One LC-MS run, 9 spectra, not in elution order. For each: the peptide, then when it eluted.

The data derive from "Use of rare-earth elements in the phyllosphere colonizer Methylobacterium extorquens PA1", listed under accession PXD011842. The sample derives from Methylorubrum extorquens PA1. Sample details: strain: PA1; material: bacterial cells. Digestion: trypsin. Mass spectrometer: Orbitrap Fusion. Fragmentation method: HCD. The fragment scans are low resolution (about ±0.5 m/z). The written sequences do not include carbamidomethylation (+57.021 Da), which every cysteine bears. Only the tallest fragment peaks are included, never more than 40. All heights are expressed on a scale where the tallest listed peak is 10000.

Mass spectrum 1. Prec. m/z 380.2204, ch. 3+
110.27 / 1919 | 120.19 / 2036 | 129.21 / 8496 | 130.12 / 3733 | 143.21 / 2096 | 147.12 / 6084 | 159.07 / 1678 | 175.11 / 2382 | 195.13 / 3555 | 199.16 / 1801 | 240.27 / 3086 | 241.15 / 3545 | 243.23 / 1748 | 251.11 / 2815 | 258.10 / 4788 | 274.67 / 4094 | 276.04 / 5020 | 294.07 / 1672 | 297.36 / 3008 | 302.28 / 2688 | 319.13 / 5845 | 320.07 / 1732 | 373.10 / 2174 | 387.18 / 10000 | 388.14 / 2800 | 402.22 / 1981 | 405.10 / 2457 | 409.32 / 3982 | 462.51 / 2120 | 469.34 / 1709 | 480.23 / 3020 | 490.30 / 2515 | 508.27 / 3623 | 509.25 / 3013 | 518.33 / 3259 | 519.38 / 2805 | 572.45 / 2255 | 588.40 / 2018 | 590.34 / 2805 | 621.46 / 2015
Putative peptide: TLHGVLIEEK
Posterior probability: 99%
Peak identities: 110.27: H immonium, 147.12: y1, 276.04: y2, 302.28: b6-H2O^2, 405.10: y3, 409.32: b4, 490.30: b5-H2O, 508.27: b5, 518.33: y4, 621.46: b6
tR = 31.1 min

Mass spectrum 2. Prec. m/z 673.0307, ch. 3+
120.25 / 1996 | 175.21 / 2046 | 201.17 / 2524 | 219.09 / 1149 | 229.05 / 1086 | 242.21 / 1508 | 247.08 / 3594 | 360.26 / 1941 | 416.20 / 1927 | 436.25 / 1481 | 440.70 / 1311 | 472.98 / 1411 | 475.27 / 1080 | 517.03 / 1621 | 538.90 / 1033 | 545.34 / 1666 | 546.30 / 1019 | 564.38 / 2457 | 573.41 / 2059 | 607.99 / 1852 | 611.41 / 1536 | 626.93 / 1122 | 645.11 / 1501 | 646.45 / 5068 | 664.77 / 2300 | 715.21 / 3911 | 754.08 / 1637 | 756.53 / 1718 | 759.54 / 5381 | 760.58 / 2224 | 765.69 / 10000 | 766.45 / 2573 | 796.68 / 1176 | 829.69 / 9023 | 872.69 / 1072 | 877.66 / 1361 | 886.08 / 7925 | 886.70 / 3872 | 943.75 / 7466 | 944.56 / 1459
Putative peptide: MDLQTTIRDAILTELQR
Posterior probability: 99%
Peak identities: 175.21: y1, 219.09: a2, 229.05: b2-H2O, 247.08: b2, 360.26: b3, 416.20: y3, 545.34: y4, 564.38: b10-H2O^2, 573.41: b10^2, 607.99: y10^2, 646.45: y5, 664.77: y11^2, 715.21: y12^2, 756.53: y13-H2O^2, 759.54: y6, 760.58: y6 13C, 765.69: y13^2, 829.69: y14^2, 872.69: y7, 886.08: y15^2, 943.75: y16^2
tR = 102.9 min

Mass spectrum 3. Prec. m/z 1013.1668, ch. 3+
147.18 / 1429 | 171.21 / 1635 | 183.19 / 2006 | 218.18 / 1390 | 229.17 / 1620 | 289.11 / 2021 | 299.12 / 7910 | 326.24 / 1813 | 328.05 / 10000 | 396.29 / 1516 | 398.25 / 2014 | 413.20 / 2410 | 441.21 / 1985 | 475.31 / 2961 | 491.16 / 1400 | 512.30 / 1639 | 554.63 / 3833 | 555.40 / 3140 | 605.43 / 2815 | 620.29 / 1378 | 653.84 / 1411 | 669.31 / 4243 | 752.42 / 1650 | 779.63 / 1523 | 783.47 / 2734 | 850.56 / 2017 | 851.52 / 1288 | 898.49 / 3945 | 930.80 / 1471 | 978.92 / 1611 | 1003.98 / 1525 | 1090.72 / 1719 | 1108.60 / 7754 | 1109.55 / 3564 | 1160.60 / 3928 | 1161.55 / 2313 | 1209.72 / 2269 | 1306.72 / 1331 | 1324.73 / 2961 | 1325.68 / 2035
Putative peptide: AVQVGGPLGAYFPDDLLDTPLDYEAMAAK
Posterior probability: 99%
Peak identities: 147.18: y1, 171.21: b2, 218.18: y2, 289.11: y3, 299.12: b3, 398.25: b4, 491.16: y5, 512.30: b6, 605.43: y11^2, 620.29: y6, 779.63: b9, 783.47: y7, 850.56: b10, 851.52: b10 13C, 898.49: y8, 1090.72: y10-H2O, 1108.60: y10, 1109.55: y10 13C, 1160.60: b12, 1161.55: b12 13C, 1209.72: y11 or b23^2, 1306.72: y12-H2O, 1324.73: y12, 1325.68: y12 13C
tR = 107.9 min

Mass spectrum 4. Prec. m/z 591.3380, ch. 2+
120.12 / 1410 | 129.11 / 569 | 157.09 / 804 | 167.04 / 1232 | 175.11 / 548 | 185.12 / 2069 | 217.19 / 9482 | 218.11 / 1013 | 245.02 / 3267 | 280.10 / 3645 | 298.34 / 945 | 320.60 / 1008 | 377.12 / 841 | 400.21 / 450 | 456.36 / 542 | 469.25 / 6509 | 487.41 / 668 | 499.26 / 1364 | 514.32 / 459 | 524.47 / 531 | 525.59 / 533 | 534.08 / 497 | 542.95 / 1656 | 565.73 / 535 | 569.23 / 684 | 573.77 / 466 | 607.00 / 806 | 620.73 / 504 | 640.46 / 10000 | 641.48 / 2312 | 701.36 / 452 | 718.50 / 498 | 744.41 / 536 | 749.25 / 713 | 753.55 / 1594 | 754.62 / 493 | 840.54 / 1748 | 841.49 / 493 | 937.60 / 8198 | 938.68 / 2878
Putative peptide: PFPSLPSPLAR
Posterior probability: 99%
Peak identities: 120.12: F immonium, 157.09: y1-H2O, 175.11: y1, 217.19: a2, 245.02: b2, 320.60: y6^2, 456.36: y4, 469.25: y9^2, 514.32: a5, 524.47: b5-H2O, 542.95: y10^2, 640.46: y6, 641.48: y6 13C, 753.55: y7, 754.62: y7 13C, 840.54: y8, 841.49: y8 13C, 937.60: y9, 938.68: y9 13C
tR = 70.7 min

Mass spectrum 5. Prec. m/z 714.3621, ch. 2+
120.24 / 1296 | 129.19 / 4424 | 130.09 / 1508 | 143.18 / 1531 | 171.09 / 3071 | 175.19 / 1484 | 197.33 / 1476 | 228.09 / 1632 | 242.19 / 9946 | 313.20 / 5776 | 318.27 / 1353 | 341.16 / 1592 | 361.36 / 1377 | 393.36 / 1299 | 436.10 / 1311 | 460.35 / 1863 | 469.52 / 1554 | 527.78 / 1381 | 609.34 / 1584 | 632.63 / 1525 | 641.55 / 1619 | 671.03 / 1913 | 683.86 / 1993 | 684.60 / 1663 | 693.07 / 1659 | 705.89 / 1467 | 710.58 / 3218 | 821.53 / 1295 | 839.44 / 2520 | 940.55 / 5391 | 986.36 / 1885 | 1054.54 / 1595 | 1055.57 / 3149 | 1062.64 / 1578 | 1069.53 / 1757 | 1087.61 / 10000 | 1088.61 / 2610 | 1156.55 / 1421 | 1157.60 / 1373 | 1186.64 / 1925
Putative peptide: LGAVFTETSEAFR
Posterior probability: 99%
Peak identities: 120.24: F immonium, 143.18: a2, 171.09: b2, 175.19: y1, 242.19: b3, 313.20: a4, 341.16: b4, 393.36: y3, 460.35: a5, 609.34: y5, 710.58: y6, 839.44: y7, 940.55: y8, 1069.53: y9-H2O, 1087.61: y9, 1186.64: y10
tR = 63.0 min

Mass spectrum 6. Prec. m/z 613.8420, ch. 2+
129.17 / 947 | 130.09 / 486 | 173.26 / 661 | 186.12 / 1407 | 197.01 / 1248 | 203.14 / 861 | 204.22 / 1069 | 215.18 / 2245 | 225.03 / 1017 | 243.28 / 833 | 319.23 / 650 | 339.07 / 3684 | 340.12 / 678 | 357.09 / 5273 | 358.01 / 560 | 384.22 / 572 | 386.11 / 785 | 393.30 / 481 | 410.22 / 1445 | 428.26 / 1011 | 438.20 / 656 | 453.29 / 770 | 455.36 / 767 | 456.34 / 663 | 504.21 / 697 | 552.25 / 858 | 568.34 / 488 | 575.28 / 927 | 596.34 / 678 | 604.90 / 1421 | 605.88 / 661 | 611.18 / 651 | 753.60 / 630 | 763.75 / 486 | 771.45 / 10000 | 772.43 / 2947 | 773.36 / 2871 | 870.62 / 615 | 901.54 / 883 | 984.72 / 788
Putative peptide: ELNVPVAGKDGK
Posterior probability: 99%
Peak identities: 129.17: y1-H2O, 186.12: y2-H2O, 204.22: y2, 215.18: a2, 225.03: b2-H2O, 243.28: b2, 319.23: y3, 339.07: b3-H2O, 357.09: b3, 358.01: b3 13C, 428.26: a4, 438.20: b4-H2O, 504.21: y5, 575.28: y6, 604.90: precursor-H2O^2, 753.60: y8-H2O, 771.45: y8, 772.43: y8 13C, 870.62: y9, 984.72: y10
tR = 26.8 min

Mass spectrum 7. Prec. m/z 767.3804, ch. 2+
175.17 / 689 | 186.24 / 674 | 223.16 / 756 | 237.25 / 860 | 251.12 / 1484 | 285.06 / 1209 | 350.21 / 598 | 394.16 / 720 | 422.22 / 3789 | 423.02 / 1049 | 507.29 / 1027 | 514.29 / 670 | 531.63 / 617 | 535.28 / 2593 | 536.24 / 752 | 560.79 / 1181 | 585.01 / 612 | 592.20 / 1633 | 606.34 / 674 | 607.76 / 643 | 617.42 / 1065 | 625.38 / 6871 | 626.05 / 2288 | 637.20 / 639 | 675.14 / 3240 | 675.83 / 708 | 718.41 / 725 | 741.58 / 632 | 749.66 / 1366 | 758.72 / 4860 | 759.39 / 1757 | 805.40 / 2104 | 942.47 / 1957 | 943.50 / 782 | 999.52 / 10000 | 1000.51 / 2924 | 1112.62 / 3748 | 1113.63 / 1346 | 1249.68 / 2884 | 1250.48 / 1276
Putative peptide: NAVHIGHSTGGGEAAR
Posterior probability: 99%
Peak identities: 175.17: y1, 186.24: b2, 285.06: b3, 422.22: b4, 507.29: a5, 535.28: b5, 536.24: b5 13C, 592.20: b6, 617.42: y7, 625.38: y13^2, 675.14: y14^2, 718.41: y8, 758.72: precursor-H2O^2, 805.40: y9, 942.47: y10, 943.50: y10 13C, 999.52: y11, 1000.51: y11 13C, 1112.62: y12, 1113.63: y12 13C, 1249.68: y13, 1250.48: y13 13C
tR = 8.6 min

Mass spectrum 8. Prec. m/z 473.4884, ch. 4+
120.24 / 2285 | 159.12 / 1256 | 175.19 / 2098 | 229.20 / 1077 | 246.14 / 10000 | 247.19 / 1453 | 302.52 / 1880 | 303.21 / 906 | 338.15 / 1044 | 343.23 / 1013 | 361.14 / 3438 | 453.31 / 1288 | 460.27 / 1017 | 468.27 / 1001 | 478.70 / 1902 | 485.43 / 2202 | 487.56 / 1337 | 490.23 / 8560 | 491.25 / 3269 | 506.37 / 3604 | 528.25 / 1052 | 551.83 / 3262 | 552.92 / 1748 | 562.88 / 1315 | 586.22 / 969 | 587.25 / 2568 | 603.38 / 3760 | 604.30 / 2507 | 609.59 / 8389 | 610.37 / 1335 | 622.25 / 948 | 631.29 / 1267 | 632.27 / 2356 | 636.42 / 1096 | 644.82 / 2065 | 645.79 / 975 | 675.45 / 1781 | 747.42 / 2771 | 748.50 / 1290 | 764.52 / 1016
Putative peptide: VRDGGFDKVQDAIEDAR
Posterior probability: 99%
Peak identities: 120.24: F immonium, 175.19: y1, 229.20: y2-NH3, 246.14: y2, 343.23: a3 or y3-H2O, 361.14: y3, 468.27: b5-NH3 or b13^3, 485.43: b5, 490.23: y4, 491.25: y4 13C, 551.83: b10^2, 603.38: y5, 609.59: b11^2, 632.27: b6, 644.82: b12^2, 747.42: b7, 748.50: b7 13C
tR = 47.3 min

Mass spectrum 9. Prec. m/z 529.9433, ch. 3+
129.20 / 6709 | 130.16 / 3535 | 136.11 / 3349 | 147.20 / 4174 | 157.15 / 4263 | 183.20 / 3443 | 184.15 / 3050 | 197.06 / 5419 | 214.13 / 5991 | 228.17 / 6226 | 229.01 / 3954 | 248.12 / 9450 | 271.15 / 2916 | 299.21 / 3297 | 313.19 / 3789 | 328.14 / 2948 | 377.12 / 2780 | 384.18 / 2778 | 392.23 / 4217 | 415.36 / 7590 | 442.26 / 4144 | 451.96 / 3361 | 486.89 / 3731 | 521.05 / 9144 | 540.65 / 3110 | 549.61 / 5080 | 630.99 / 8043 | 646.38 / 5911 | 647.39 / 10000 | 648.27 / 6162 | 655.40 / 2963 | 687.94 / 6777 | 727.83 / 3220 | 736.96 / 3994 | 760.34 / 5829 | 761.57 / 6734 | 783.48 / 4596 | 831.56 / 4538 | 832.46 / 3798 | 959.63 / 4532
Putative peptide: VNNYTNVHAVVETK
Posterior probability: 99%
Peak identities: 136.11: Y immonium, 147.20: y1, 214.13: b2, 248.12: y2, 328.14: b3, 377.12: y3, 384.18: y7-NH3^2, 392.23: y7^2, 549.61: y10^2, 630.99: y11^2, 646.38: y6, 687.94: y12^2, 783.48: y7
tR = 30.1 min